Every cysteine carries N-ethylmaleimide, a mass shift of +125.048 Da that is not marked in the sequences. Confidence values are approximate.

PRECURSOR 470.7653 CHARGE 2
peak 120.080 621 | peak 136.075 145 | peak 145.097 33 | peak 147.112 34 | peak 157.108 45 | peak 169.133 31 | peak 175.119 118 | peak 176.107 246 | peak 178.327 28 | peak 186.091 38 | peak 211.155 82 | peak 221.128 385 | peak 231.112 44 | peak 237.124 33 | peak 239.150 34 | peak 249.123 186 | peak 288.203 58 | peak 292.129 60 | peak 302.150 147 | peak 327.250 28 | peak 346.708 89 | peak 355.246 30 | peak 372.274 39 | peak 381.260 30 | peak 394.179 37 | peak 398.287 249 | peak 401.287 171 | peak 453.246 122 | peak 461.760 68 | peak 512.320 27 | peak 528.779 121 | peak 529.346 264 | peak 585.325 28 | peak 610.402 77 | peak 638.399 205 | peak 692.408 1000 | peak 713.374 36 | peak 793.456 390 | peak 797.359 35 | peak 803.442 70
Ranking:
1) FTYQLIR | firm
Molecular formula: C45H69N11O11; Calculated monoisotopic mass: 939.5178 Da; Intensity explained: 68%; Backbone bonds with an ion: 6 of 6; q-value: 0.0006; Measured neutral mass: 939.516 Da; Residues whose order the peaks leave open: none
Marked peaks: y1 at 175.119, y2 at 288.203, y3 at 401.287, y4 at 529.346, y5 at 692.408, y5^2+ at 346.708, y6 at 793.456, b2 at 249.123, y1-18 at 157.108, y4-17 at 512.320, b2-18 at 231.112, b3-18 at 394.179, a2 at 221.128, p-18^2+ at 461.760, int. YQ at 292.129, imm F at 120.080, imm Y at 136.075

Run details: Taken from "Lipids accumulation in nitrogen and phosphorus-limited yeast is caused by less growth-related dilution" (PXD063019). The study covers Yarrowia lipolytica and Rhodotorula toruloides. The sample: strain: IFO0880; material: cells; method: label-free data-dependent acquisition, Orbitrap Fusion Lumos. Enzyme used for proteolysis: trypsin. Peptide fragmentation: HCD.